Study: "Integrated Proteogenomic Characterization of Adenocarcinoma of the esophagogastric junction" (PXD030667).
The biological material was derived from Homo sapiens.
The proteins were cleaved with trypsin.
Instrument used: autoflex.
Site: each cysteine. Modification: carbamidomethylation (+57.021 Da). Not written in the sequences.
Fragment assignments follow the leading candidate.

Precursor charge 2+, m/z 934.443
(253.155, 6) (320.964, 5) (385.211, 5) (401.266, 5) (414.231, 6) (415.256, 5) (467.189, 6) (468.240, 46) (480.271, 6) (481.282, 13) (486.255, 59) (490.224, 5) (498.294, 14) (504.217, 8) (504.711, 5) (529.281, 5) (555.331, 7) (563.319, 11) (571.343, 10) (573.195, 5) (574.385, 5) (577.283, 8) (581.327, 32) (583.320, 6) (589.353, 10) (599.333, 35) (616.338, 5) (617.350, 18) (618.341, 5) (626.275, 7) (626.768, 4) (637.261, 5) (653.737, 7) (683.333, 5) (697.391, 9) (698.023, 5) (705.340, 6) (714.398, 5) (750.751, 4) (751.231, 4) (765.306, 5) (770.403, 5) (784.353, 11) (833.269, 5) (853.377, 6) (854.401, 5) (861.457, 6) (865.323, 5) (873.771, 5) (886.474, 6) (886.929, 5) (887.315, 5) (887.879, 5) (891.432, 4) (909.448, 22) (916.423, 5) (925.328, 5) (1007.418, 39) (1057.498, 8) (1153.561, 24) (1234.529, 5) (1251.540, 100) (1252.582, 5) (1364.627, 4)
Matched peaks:
- 385.211: b4-H2O
- 486.255: b5-H2O
- 504.217: y10^2
- 577.283: y12-H3PO4^2
- 589.353: a6
- 599.333: b6-H2O
- 617.350: b6
- 626.275: y12^2
- 714.398: b7
- 909.448: y10-H3PO4
- 1007.418: y10
- 1153.561: y12-H3PO4
- 1234.529: y12-NH3
- 1251.540: y12
- 1364.627: y13
Potential peptides: {"STLTTLPFPGAEANS[Phospho]PGK": "60%"}